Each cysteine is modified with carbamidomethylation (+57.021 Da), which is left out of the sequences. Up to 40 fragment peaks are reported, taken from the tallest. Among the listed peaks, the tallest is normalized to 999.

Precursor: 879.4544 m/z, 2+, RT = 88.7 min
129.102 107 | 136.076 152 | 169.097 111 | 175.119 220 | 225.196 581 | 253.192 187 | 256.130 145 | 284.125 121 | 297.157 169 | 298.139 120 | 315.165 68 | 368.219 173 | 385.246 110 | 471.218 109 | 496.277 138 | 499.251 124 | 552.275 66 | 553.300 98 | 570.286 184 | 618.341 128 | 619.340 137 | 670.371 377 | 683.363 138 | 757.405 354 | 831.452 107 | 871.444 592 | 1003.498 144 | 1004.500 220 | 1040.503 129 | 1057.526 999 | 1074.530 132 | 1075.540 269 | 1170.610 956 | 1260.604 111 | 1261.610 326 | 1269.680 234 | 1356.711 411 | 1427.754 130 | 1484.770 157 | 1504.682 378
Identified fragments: [(175.119, "y1"), (670.371, "y6"), (757.405, "y7"), (871.444, "y8"), (1057.526, "y9"), (1170.610, "y10"), (1269.680, "y11"), (1356.711, "y12"), (1427.754, "y13"), (1484.770, "y14"), (1040.503, "y9-NH3"), (256.130, "b3-H2O"), (471.218, "b6-H2O"), (570.286, "b7-H2O"), (315.165, "internal SVGA")]
Ranked matches:
* SSVGASVLWNSPMGPIR	secure
Elemental formula: C77H124N22O23S; Monoisotopic mass: 1756.8930 Da; Mass error: +0.7 ppm; Explained intensity: 54%; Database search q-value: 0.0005; Source protein: Outer membrane protein assembly factor BamA (bamA, A0ABX6EGE8); Neutral mass: 1756.894 Da; Residues the ladder does not order: S1-V3, P12-I16

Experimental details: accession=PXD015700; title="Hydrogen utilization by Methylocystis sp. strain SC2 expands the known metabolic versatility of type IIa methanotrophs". Sample from Methylocystis hydrogenophila. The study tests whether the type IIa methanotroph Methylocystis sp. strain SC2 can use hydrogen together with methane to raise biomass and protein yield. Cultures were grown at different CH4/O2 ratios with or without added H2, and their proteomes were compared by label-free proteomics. Proteolysis was carried out with trypsin. Mass spectrometer used: Q Exactive.